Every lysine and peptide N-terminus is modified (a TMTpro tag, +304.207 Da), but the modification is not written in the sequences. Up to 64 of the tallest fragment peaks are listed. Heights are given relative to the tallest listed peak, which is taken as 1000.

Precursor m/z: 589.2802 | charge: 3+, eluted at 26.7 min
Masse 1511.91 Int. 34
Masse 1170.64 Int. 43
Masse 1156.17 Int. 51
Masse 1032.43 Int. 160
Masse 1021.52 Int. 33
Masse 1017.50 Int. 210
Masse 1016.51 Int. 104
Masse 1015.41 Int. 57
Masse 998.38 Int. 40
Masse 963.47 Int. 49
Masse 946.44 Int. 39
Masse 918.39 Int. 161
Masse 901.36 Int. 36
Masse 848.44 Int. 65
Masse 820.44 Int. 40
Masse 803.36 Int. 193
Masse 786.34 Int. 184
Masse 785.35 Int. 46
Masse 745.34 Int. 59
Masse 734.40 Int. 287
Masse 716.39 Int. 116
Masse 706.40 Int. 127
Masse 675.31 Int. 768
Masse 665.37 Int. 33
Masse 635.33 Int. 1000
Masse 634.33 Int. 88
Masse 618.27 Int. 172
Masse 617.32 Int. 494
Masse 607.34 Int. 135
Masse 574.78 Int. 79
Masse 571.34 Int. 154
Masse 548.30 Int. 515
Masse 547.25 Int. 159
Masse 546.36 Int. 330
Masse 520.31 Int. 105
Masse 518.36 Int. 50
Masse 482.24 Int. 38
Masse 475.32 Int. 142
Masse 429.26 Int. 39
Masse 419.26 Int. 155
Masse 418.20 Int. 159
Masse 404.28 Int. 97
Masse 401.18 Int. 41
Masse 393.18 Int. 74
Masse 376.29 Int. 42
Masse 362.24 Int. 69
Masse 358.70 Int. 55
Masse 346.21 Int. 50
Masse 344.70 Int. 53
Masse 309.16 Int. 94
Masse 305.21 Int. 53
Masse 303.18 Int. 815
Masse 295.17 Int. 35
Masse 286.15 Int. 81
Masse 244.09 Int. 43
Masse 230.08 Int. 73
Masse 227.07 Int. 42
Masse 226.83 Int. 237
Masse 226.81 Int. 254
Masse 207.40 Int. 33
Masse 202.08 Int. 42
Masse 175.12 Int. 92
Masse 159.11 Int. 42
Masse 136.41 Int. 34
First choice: GGESVNDQGAEDQR, 99%
Calculated mass: 1764.8199 Da
Intensity explained: 69%
Order taken from the database: G9-A10
Peak labels: 175.12 -> y1, 202.08 -> ND-28 internal, 230.08 -> ND internal, 244.09 -> DQ internal, 286.15 -> y2-17, 303.18 -> y2, 305.21 -> whole tag, 362.24 -> b1, 393.18 -> y7-18^2+, 401.18 -> y3-17, 418.20 -> y3, 419.26 -> b2, 520.31 -> a3, 547.25 -> y4, 548.30 -> b3, 607.34 -> a4, 617.32 -> b4-18, 635.33 -> b4, 675.31 -> y6, 706.40 -> a5, 716.39 -> b5-18, 734.40 -> b5, 785.35 -> y7-18, 786.34 -> y7-17, 803.36 -> y7, 848.44 -> b6, 901.36 -> y8-17, 918.39 -> y8, 946.44 -> b7-17, 963.47 -> b7, 1015.41 -> y9-17, 1032.43 -> y9

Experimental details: The proteins underwent trypsin digestion. These spectra were measured on Orbitrap Fusion Lumos.